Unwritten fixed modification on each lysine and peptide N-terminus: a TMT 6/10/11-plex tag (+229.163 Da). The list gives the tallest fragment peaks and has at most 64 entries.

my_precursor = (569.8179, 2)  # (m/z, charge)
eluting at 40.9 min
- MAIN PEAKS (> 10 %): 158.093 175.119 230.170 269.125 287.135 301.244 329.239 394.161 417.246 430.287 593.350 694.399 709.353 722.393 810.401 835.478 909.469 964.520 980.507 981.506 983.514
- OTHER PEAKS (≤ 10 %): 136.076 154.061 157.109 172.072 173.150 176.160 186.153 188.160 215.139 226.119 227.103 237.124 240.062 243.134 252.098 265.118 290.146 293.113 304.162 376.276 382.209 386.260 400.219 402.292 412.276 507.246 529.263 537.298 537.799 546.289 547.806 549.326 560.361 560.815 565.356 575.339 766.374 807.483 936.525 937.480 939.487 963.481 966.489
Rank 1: VTYELER, confident
PTMs: only the fixed ones; Molecular formula: C48[13C]4H84N11[15N]O16; Monoisotopic mass: 1137.6233 Da; Explained intensity: 72%; Bond coverage: 6 of 6; Source protein: Bruchpilot, isoform N (brp, A0ACD4DAP6); Position in protein: 1498-1504; Protein's organism: Drosophila melanogaster
Peak assignments:
722.393,b4
175.119,y1
230.170,tag ion
810.401,y6
593.350,b3
329.239,b1
417.246,y3
835.478,b5
430.287,b2
301.244,a1
694.399,a4
158.093,y1-NH3
394.161,internal TYE
964.520,b6
287.135,y2-NH3
709.353,y5
265.118,internal TY
400.219,y3-NH3
565.356,a3
237.124,internal TY-CO
243.134,internal EL
136.076,Imm-Y
304.162,y2
215.139,internal EL-CO
807.483,a5
293.113,internal YE
575.339,b3-H2O
560.815,parent-H2O++
546.289,y4
936.525,a6
412.276,b2-H2O
507.246,internal TYEL
402.292,a2
529.263,y4-NH3
157.109,y1-H2O

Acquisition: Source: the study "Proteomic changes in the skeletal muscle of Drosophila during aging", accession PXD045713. Biological source: Drosophila melanogaster. Sample conditions: run type: fraction series; strain: w1118; material: thorax (skeletal muscle), male; mixed conditions: age 1 week and 8 weeks; fraction: 10. The digest was prepared with trypsin. For these measurements the instrument was Orbitrap Fusion and fragmentation was done by HCD.